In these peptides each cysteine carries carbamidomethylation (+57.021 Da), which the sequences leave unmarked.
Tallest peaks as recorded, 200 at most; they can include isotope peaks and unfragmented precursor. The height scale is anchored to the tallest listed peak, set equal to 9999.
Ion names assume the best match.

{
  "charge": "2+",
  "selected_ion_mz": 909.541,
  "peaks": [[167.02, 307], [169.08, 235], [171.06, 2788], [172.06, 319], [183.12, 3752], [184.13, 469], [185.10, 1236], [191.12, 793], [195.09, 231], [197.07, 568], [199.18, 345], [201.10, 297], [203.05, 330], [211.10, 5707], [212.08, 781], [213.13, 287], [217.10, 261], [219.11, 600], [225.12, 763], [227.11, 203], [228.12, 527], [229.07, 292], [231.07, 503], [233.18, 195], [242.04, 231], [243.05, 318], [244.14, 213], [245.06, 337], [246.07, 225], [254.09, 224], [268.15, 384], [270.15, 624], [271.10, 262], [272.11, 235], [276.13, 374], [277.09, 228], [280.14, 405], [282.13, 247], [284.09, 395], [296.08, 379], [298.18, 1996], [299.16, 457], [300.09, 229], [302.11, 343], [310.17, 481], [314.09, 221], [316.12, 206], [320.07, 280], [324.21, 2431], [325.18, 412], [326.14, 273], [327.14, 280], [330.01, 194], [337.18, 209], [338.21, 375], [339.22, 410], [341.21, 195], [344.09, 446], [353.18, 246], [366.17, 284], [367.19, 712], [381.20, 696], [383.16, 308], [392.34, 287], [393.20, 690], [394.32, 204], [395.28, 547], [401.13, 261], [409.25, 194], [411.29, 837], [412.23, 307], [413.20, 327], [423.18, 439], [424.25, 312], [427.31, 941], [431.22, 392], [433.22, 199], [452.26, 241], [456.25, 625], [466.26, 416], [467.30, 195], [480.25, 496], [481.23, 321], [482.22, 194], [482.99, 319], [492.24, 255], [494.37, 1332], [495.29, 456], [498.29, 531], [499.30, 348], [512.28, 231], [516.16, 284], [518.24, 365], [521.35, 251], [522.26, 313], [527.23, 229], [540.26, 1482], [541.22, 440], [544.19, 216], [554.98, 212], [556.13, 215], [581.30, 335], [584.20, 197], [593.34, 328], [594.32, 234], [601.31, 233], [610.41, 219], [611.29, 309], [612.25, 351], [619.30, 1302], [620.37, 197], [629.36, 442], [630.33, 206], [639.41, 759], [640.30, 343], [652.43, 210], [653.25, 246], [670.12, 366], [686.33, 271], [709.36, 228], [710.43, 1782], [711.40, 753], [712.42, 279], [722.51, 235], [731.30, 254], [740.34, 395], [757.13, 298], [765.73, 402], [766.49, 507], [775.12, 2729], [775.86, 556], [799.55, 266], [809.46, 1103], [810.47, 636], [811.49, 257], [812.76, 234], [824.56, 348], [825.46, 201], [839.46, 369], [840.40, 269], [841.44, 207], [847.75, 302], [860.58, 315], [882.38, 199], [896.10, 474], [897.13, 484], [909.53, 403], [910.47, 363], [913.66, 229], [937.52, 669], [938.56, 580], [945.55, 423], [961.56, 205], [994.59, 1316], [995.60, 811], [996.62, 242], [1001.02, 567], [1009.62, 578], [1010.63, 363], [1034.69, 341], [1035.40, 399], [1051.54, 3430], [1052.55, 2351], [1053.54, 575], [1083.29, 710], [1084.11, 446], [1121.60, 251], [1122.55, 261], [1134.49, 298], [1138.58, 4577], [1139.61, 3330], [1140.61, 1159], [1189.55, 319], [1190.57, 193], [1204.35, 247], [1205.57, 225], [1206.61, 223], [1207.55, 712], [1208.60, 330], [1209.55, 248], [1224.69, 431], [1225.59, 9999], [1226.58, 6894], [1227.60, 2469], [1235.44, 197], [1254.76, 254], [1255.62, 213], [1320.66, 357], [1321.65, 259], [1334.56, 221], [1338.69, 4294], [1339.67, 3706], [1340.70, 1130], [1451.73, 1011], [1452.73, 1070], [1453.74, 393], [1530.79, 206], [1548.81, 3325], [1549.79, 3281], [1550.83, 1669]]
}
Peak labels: 185.10: y1; 298.18: y2; 427.31: y3; 540.26: y4; 639.41: y5; 710.43: y6; 809.46: y7; 937.52: y8; 994.59: y9; 1051.54: y10; 1138.58: y11; 1225.59: y12; 1338.69: y13; 1451.73: y14; 1548.81: y15; 775.12: y15²⁺; 171.06: b2; 270.15: b3; 367.19: b4; 480.25: b5; 593.34: b6; 167.02: y1-H2O; 280.14: y2-H2O; 522.26: y4-H2O; 1121.60: y11-NH3; 1320.66: y13-H2O; 1530.79: y15-H2O; 339.22: a4; 452.26: a5; 652.43: a7; 541.22: y4 13C; 640.30: y5 13C; 711.40: y6 13C; 810.47: y7 13C; 995.60: y9 13C; 1052.55: y10 13C; 1139.61: y11 13C; 1226.58: y12 13C; 1339.67: y13 13C; 1452.73: y14 13C; 1549.79: y15 13C
Assignment: VAVPLLSSGGQVAVLELR[Label:13C(6)15N(4)] - 0.99
Modified residues: a heavy SILAC label on R18; Molecular formula: C75[13C]6H142N18[15N]4O24; Explained intensity: 50%

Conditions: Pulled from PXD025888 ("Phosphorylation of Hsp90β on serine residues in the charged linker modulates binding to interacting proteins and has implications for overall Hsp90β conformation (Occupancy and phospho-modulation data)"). Species: Homo sapiens. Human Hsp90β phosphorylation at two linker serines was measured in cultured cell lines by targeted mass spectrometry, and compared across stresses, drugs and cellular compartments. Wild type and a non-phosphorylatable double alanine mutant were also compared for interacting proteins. The experiment used Orbitrap Fusion as its mass spectrometer. The fragment scans are low resolution (about ±0.5 m/z).